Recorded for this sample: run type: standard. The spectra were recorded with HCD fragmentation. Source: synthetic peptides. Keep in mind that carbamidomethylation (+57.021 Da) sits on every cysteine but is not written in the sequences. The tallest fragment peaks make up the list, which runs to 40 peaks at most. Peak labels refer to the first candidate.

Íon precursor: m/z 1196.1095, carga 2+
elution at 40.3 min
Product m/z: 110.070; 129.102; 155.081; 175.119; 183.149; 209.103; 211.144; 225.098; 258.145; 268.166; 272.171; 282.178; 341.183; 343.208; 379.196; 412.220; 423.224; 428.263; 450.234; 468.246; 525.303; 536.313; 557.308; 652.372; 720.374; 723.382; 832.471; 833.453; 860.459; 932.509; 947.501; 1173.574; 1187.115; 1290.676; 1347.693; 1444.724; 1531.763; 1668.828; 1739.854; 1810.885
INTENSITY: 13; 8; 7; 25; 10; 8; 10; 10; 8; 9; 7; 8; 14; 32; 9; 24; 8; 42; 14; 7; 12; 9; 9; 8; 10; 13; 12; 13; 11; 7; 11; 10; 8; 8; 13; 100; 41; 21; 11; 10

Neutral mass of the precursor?
M = (m/z − 1.00728) × 2 = 2390.204 Da.

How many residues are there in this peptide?
It has 23 residues.

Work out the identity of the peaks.
y_1	175.119
y_4	428.263
y_5	557.308
y_6	720.374
y_7	833.453
y_8	932.509
y_11	1290.676
y_12	1347.693
y_13	1444.724
y_14	1531.763
y_15	1668.828
y_16	1739.854
y_17	1810.885
b_7	652.372
b_9	860.459
b_10	947.501
b_4-H2O	379.196
a_9	832.471
precursor-H2O 2+	1187.115
int GP	155.081
int PL-CO	183.149
int AH	209.103
int PL	211.144
int HS	225.098
int GPL	268.166
imm(H)	110.070

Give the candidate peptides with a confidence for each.
LEGPLAAAHSPGPCTVLYEGPVR
Conf.: secure

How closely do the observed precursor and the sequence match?
The m/z calculates to 1196.1099, so the error is -0.3 ppm.

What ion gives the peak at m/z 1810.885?
The signal at m/z 1810.885 corresponds to y_17, namely the last 17 residues (AAHSPGPCTVLYEGPVR), charge 1+.

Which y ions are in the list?
y1, y4, y5, y6, y7, y8, y11, y12, y13, y14, y15, y16 and y17.